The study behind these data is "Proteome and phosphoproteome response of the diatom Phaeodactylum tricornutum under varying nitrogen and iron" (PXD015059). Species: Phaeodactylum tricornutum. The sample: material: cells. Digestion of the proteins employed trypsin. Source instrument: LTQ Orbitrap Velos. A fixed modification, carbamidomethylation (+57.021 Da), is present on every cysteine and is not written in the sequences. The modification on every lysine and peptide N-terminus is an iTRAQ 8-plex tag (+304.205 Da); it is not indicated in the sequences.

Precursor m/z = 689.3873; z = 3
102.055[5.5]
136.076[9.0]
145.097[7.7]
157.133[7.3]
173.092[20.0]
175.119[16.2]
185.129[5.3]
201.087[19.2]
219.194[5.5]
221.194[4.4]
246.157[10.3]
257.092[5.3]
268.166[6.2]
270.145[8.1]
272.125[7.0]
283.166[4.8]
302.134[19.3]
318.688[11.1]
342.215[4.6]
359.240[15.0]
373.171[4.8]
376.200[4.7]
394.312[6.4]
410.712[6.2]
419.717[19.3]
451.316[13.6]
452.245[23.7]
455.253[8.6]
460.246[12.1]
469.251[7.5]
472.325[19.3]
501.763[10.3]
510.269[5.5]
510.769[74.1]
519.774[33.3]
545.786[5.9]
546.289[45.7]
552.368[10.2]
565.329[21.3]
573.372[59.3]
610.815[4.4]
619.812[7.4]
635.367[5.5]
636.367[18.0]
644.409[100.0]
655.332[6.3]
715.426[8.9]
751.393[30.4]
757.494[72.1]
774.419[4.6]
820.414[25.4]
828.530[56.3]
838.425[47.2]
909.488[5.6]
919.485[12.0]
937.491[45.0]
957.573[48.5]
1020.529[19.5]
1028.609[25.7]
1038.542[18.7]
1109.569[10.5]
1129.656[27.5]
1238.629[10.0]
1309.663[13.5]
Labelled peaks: 175.119 (y1); 246.157 (y2); 359.240 (y3); 472.325 (y4); 573.372 (y5); 644.409 (y6); 757.494 (y7); 828.530 (y8); 957.573 (y9); 1028.609 (y10); 1129.656 (y11); 452.245 (b1); 565.329 (b2); 636.367 (b3); 751.393 (b4); 838.425 (b5); 937.491 (b6); 1038.542 (b7); 1109.569 (b8); 1238.629 (b9); 1309.663 (b10); 342.215 (y3-NH3); 820.414 (b5-H2O); 919.485 (b6-H2O); 1020.529 (b7-H2O); 145.097 (internal-TA-CO); 157.133 (internal-LA-CO); 173.092 (internal-TA); 185.129 (internal-LA); 201.087 (internal-AE); 272.125 (internal-AEA); 302.134 (internal-DSV); 373.171 (internal-ADSV); 102.055 (immonium E)
Proposed sequence: M[Oxidation]LADSVTAEAIATIIAR (confidence 0.99)
Molecular formula: C82[13C]7H156N23[15N]O29S | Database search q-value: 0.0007 | Protein: Uncharacterized protein (PHATRDRAFT_26173, B7FUC8) | Position in protein: 381-397 | Order not fixed by the main ion series: none